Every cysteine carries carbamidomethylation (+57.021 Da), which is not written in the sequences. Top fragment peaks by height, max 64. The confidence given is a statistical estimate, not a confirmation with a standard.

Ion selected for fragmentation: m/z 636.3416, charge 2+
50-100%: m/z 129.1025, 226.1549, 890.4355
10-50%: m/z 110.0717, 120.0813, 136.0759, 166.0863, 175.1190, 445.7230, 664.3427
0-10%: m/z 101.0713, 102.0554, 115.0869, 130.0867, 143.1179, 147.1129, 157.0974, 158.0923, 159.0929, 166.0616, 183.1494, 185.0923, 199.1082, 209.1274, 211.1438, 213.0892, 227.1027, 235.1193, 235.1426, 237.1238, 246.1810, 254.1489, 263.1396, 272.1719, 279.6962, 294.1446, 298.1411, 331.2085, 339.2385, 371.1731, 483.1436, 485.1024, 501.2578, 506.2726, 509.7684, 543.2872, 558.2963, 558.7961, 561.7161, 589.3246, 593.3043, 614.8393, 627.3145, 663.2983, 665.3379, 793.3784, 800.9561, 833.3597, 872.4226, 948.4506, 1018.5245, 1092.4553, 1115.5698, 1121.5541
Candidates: {"[Carbamyl]-IPKPEASFSPR": 0.99}
Mods: carbamylation on the N-terminus; Calculated monoisotopic mass: 1270.6670 Da; Error: +1.3 ppm; Explained intensity: 71%; Bond coverage: 9 of 10; Protein: Inter-alpha-trypsin inhibitor heavy chain H4 (ITIH4, Q14624); Observed mass: 1270.669 Da; Residues the ladder does not order: F8-S9
Peak assignments: E immonium = 102.0554; F immonium = 120.0813; a1 = 129.1025; b1 = 157.0974; y1-NH3 = 158.0923; y1 = 175.1190; int. SP = 185.0923; int. PE-CO = 199.1082; a2 = 226.1549; int. PE = 227.1027; b2 = 254.1489; y2 = 272.1719; int. PEA = 298.1411; y8++ = 445.7230; y9-NH3++ = 501.2578; y4 = 506.2726; y9++ = 509.7684; y10++ = 558.2963; y5 = 593.3043; y6 = 664.3427; y7 = 793.3784; y8-H2O = 872.4226; y8 = 890.4355; y9 = 1018.5245

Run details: Taxonomy: Homo sapiens. Conditions of this sample: material: lung tissue; clinical group: adjacent non-tumor lung; method: label-free LC-MS/MS, Q Exactive, basic reversed-phase fractionation; fraction: bRPLC fraction 03. Proteins were subjected to digestion with trypsin. Note that fragmentation was by HCD.